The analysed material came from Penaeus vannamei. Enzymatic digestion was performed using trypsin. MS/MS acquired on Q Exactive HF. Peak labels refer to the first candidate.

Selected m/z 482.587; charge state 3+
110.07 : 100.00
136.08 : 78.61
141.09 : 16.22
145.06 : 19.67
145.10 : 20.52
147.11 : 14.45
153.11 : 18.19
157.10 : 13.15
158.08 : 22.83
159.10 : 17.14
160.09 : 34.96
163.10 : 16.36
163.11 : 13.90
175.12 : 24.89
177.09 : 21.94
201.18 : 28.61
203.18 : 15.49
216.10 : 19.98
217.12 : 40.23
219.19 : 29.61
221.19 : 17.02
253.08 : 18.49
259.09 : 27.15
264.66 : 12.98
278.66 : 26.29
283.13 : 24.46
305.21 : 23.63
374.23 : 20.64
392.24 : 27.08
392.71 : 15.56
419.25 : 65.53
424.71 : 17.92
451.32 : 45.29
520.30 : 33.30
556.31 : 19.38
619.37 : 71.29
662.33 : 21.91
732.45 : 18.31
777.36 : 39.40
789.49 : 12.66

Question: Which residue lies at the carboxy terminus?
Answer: R = arginine.

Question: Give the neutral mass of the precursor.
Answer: Result 1444.739 Da; calc: (m/z − 1.00728) × 3.

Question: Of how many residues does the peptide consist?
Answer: It has 9 residues.

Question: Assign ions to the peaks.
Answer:
ion	m/z
Imm-H	110.07
y1	175.12
b2++	278.66
intact tag	305.21
b4++	392.71
b1	419.25
b2	556.31
y5	662.33
y6	777.36

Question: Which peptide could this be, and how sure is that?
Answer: [+304.2054]-NHIDIMNER (98%)

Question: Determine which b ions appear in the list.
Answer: b1, b2 and b4.

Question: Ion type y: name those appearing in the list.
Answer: y1, y5 and y6.

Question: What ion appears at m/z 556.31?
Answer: m/z 556.31 is b2: the first 2 residues (NH), charge 1+.

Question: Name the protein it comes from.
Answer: Hemocyanin subunit L1 (A0A059TGC6), residues 334 to 342 (other genes whose proteins hold it: 9).